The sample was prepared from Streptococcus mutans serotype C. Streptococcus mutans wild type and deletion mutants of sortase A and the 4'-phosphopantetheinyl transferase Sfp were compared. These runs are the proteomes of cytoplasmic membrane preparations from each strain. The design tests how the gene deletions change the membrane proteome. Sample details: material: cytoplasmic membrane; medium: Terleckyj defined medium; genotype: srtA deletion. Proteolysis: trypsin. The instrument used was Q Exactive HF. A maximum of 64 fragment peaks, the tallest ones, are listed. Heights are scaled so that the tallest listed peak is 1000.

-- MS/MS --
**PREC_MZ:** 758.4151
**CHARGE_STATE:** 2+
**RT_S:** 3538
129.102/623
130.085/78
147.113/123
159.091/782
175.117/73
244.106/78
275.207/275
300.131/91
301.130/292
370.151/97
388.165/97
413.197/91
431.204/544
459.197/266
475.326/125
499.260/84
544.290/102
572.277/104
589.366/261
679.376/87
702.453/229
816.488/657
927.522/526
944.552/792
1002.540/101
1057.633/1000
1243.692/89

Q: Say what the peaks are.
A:
y1	147.113
y2	275.207
y4	475.326
y5	589.366
y6	702.453
y7	816.488
y8	944.552
y9	1057.633
y10	1243.692
y12++	679.376
b5	459.197
b6	572.277
y1-H2O	129.102
y1-NH3	130.085
y8-NH3	927.522
a5	431.204
a6	544.290
int GW	244.106
int GGW	301.130
imm W	159.091

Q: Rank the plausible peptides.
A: ASGGWLQNLNSLKK (99%)